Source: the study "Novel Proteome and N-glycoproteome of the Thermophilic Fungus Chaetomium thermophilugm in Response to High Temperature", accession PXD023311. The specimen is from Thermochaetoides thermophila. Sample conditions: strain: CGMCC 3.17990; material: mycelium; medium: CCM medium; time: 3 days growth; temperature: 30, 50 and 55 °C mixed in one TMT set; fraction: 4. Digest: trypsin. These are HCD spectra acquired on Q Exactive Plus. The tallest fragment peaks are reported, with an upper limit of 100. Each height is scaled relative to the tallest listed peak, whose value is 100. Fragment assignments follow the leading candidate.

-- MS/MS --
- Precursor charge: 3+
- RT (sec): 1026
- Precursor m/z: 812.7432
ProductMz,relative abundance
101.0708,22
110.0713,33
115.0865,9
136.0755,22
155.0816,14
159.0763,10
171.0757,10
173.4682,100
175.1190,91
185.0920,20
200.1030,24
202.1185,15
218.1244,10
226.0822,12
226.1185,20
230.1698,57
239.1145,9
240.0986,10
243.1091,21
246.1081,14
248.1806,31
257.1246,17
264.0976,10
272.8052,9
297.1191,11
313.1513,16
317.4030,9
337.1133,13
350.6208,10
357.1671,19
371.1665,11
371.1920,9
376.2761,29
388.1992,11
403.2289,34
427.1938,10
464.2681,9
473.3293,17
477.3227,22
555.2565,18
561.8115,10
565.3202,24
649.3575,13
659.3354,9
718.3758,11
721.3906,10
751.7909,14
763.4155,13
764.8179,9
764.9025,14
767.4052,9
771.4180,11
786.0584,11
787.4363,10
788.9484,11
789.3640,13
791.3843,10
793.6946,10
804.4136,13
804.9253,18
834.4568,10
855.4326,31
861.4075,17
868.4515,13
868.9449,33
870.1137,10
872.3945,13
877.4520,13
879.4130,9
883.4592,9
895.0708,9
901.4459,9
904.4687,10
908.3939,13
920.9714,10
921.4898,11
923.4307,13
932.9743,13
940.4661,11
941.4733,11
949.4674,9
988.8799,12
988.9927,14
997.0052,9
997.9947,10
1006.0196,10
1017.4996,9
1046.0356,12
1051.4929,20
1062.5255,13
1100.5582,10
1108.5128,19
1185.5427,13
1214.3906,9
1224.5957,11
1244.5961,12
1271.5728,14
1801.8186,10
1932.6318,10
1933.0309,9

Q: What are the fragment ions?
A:
175.1190,y1
403.2289,y3
202.1185,y3++
718.3758,y6
855.4326,y7
721.3906,y11++
764.9025,y12++
877.4520,y14++
941.4733,y15++
1062.5255,y17++
185.0920,b2
313.1513,b3
427.1938,b4
555.2565,b5
791.3843,b13++
1017.4996,b17++
804.4136,y13-H2O++
804.9253,y13-NH3++
868.4515,y14-H2O++
868.9449,y14-NH3++
932.9743,y15-NH3++
997.0052,y16-NH3++
371.1665,internal QNQ
771.4180,internal PSGGK[TMT6plex]D
101.0708,imm(Q)
110.0713,imm(H)
230.1698,whole tag

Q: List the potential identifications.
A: [Acetyl]-AAQNQQQPSGGK[TMT6plex]DHLSDLDR, secure

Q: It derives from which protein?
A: DUF3835 domain-containing protein (CTHT_0060770, G0SF46, Chaetomium thermophilum), residues 2 to 21.